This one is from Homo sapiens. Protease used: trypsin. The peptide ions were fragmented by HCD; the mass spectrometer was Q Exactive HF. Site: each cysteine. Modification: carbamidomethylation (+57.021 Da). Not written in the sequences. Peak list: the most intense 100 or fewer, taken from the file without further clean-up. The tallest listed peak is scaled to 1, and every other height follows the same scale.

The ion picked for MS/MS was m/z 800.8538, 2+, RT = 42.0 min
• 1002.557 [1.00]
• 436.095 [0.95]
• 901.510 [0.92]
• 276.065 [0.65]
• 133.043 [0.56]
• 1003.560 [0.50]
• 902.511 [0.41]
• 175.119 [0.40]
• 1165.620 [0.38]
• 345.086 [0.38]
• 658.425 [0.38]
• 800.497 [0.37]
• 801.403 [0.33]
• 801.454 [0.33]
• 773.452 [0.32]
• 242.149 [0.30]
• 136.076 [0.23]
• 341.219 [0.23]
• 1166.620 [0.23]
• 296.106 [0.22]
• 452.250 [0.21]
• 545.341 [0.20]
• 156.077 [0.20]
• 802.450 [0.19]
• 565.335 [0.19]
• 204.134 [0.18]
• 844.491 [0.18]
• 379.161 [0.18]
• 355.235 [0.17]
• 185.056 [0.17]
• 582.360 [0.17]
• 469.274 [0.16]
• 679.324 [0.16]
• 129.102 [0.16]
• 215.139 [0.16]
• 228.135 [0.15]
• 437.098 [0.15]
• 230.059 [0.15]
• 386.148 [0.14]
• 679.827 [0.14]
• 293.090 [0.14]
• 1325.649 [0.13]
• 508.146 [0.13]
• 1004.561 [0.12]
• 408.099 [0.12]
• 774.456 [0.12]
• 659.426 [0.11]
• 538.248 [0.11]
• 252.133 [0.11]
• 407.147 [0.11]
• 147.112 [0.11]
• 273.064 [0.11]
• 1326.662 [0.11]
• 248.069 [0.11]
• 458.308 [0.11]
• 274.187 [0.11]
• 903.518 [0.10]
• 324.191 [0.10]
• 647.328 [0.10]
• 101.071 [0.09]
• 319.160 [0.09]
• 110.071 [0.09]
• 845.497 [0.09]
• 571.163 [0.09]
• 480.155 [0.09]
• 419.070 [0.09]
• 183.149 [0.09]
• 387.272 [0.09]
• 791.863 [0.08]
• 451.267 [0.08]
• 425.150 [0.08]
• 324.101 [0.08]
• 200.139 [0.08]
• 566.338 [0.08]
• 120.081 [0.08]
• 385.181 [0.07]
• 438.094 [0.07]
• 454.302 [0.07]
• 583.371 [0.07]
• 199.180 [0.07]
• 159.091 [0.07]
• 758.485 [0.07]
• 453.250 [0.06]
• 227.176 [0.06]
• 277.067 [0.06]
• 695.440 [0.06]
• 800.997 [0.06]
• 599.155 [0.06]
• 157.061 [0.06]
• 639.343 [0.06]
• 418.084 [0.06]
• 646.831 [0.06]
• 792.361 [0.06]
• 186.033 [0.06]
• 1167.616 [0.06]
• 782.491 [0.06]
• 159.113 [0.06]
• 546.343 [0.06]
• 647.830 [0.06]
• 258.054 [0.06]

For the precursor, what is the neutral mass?
1599.693 Da. Working: subtract the proton mass 1.00728 from the m/z, then multiply by 2.

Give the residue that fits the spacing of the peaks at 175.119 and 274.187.
The separation is 99.068, consistent with valine (V) at residue mass 99.068.

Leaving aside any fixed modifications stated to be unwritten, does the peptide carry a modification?
The answer is no.

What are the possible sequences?
CDCYTGADLSALVR (very likely, 90%)

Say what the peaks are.
y1: 175.119
y2: 274.187
y3: 387.272
y4: 458.308
y5: 545.341
y6: 658.425
y7: 773.452
y8: 844.491
y9: 901.510
y10: 1002.557
y11: 1165.620
y12: 1325.649
b2: 276.065
b3: 436.095
b4: 599.155
b2-H2O: 258.054
b3-H2O: 418.084
a1: 133.043
a2: 248.069
a3: 408.099
a4: 571.163
int CY-CO: 296.106
int CY: 324.101
int CYT: 425.150
immonium Y: 136.076
b2 iso1: 277.067
b3 iso1: 437.098
y5 iso1: 546.343
y6 iso1: 659.426
y7 iso1: 774.456
y8 iso1: 845.497
y9 iso1: 902.511
y9 iso2: 903.518
y10 iso1: 1003.560
y10 iso2: 1004.561
y11 iso1: 1166.620
y11 iso2: 1167.616
y12 iso1: 1326.662

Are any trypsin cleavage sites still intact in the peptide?
It has none.

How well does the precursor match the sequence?
Calculated m/z 800.8583 implies an error of -5.7 ppm.

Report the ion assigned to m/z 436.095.
m/z 436.095: b3, the first 3 residues (CDC), charge 1+.